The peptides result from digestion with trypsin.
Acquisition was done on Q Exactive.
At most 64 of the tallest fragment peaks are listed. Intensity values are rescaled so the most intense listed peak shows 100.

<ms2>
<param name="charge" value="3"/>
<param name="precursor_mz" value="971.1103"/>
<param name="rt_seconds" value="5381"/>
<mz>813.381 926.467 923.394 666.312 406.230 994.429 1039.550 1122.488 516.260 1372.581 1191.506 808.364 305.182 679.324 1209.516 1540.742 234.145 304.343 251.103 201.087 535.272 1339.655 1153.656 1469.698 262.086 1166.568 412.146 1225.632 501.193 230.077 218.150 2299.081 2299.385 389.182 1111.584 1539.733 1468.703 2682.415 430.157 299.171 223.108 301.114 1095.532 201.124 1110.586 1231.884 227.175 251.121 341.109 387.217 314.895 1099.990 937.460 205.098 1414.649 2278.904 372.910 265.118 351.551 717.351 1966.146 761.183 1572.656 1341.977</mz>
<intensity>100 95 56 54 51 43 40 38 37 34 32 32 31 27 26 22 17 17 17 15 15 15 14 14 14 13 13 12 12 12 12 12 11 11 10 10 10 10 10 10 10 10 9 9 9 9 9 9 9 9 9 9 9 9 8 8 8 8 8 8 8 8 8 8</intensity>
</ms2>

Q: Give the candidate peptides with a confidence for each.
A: RMVEYEDAQSYAEDNALLFMETSAK [secure, 99%]

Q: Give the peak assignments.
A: y_7 (813.381), y_8 (926.467), b_7 (923.394), y_6 (666.312), y_4 (406.230), b_8 (994.429), y_9 (1039.550), b_9 (1122.488), b_4 (516.260), b_11 (1372.581), b_10-H2O (1191.506), b_6 (808.364), y_3 (305.182), b_5 (679.324), b_10 (1209.516), int. SY (251.103), int. AE (201.087), y_5 (535.272), y_12 (1339.655), y_13 isotope (1469.698), int. DN (230.077), y_2 (218.150), y_10 isotope (1111.584), y_14 (1539.733), y_13 (1468.703), int. AEDN (430.157), int. NAL (299.171), int. SY-CO (223.108), int. DNA (301.114), y_2-NH3 (201.124), y_10 (1110.586), int. LL (227.175), b_3 (387.217), b_13 (1572.656)

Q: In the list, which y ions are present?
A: y2, y3, y4, y5, y6, y7, y8, y9, y10, y12, y13 and y14.

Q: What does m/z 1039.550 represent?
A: m/z: 1039.550 | Ion: y_9 | Description: the last 9 residues (LLFMETSAK), charge 1+

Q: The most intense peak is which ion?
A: Ion y_7 is the peak at m/z 813.381: the last 7 residues (FMETSAK), charge 1+.

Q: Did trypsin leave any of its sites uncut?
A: It contains 1, located after R1.